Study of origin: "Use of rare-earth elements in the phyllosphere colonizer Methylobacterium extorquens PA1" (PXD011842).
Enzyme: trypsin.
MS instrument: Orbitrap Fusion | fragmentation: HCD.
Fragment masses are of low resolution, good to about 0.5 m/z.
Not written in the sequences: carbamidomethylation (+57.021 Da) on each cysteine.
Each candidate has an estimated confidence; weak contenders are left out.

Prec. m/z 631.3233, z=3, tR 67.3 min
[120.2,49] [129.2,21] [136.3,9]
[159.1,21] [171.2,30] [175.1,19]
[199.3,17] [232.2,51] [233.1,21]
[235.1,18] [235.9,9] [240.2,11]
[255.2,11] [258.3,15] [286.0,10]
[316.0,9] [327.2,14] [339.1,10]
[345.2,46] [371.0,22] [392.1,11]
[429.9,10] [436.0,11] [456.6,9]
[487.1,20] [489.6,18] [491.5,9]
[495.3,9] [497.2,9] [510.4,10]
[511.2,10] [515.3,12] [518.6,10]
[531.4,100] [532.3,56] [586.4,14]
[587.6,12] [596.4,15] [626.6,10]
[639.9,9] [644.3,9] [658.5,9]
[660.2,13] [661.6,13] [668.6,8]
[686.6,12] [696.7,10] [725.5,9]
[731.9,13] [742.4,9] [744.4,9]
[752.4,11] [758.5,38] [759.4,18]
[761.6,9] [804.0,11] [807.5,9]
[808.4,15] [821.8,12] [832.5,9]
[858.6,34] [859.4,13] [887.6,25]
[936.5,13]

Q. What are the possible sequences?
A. VVKESAEDFEQVWLGR
Match confidence: 99%

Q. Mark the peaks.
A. imm. F (120.2); imm. W (159.1); a2 (171.2); y1 (175.1); b2 (199.3); y2 (232.2); b3 or y3-18 (327.2); y3 (345.2); b8^2+ (429.9); y4 (531.4); b6-18 (596.4); y10^2+ (639.9); b7-18 (725.5); y6 (758.5); y6 iso1 (759.4); b8 (858.6); y7 (887.6)

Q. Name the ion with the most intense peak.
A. The peak at m/z 531.4 is y4: the last 4 residues (WLGR), charge 1+.

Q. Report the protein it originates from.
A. Antibiotic biosynthesis monooxygenase (BK022_06190, A0A1S1P6U2), residues 10 to 25.

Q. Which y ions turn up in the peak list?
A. y1, y2, y3, y4, y6, y7 and y10.

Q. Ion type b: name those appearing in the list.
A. b2 and b8.